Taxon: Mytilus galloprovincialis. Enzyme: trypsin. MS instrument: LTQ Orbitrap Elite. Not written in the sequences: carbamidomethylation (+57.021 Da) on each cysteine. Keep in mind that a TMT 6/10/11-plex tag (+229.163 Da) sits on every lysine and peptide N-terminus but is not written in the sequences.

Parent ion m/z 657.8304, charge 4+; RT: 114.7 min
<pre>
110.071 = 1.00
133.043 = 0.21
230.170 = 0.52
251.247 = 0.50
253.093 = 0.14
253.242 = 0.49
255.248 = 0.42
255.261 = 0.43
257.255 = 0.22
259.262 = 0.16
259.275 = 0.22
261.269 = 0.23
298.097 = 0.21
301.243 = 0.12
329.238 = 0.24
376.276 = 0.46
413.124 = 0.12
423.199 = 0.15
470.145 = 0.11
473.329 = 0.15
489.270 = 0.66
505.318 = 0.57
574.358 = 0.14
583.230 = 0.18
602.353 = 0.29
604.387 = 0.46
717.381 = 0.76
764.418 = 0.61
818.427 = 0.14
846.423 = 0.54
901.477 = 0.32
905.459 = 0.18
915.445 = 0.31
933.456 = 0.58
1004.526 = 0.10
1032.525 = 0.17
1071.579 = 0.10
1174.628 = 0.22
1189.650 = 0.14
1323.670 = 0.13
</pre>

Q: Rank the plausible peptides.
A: VCIDESVLCHDGLHCVEK
How sure: 0.99

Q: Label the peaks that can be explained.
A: [(110.071, "immonium H"), (133.043, "immonium C(cam)"), (230.170, "cleaved tag"), (253.093, "int. HD"), (298.097, "int. CH"), (301.243, "a_1"), (329.238, "b_1"), (376.276, "y_1"), (413.124, "int. CHD"), (423.199, "int. HDGL"), (470.145, "int. CHDG"), (489.270, "b_2"), (505.318, "y_2"), (574.358, "a_3"), (602.353, "b_3"), (604.387, "y_3"), (717.381, "b_4"), (764.418, "y_4"), (818.427, "a_5"), (846.423, "b_5"), (901.477, "y_5"), (905.459, "a_6"), (915.445, "b_6-H2O"), (933.456, "b_6"), (1004.526, "a_7"), (1032.525, "b_7"), (1071.579, "y_7"), (1323.670, "y_9")]

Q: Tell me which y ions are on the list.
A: y1, y2, y3, y4, y5, y7 and y9.

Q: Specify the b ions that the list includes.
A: b1, b2, b3, b4, b5, b6 and b7.